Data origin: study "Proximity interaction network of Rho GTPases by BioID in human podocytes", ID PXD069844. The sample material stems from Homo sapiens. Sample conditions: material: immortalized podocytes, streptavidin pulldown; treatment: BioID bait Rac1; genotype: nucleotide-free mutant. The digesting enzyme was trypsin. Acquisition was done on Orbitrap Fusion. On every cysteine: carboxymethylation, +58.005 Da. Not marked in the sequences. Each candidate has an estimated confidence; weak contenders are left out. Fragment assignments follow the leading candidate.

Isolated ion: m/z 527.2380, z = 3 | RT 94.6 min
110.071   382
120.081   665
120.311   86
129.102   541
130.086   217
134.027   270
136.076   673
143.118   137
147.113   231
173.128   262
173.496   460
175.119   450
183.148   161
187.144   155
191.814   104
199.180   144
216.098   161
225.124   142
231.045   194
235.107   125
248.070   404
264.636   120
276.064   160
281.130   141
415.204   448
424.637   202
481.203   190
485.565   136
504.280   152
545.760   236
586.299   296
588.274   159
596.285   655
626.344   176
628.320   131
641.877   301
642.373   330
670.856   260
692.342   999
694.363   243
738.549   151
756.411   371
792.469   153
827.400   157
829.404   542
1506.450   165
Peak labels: immonium H at 110.071, immonium F at 120.081, y1 at 175.119, a2 at 248.070, b2 at 276.064, y7 2+ at 415.204, y4 at 504.280, y9 2+ at 545.760, y10 2+ at 596.285, y6 at 692.342, y7 at 829.404
Putative peptide: NCLTNFHGMDLTR [confident, 99%]
PTMs: only the fixed ones | Calculated mass: 1578.6919 Da | Matched intensity: 40% | Bonds covered: 7 of 12 | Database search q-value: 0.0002 | Source protein: Small ribosomal subunit protein eS1 (RPS3A, P61247) | Precursor neutral mass: 1578.692 Da | Order not shown by the fragments: N1-C2, N5-F6, G8-M9, D10-T12